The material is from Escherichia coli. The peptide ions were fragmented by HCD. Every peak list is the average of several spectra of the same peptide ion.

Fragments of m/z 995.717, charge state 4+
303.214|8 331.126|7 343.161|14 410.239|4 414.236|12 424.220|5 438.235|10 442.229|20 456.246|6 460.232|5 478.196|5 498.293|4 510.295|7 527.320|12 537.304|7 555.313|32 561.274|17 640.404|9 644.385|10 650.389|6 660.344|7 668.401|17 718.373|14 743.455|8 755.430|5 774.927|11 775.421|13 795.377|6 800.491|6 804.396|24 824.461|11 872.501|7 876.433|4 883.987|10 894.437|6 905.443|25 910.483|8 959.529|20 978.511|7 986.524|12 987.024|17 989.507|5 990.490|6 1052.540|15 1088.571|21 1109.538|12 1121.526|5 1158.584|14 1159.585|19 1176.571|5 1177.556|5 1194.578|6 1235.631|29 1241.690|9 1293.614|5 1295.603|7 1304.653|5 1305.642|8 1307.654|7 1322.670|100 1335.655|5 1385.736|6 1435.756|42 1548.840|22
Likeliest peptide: NTDFFGLVDGLNFAVQYQGKN[+0.9840]GNPSGEGFTSGVTNNGR, likely or NTDFFGLVDGLNFAVQYQGKNGN[+0.9840]PSGEGFTSGVTNNGR, long shot
Protein's organism: Escherichia coli
Ions assigned, taking the likeliest candidate:
| m/z | ion |
|---|---|
| 905.443 | y9 |
| 804.396 | y8 |
| 561.274 | y5 |
| 1109.538 | y11 |
| 1295.603 | y13 |
| 331.126 | b3 |
| 660.344 | y6 |
| 795.377 | b7 |
| 894.437 | b8 |
| 478.196 | b4 |
| 1293.614 | b12 |
| 1121.526 | y22++ |
| 460.232 | y4 |
| 876.433 | b8-H2O |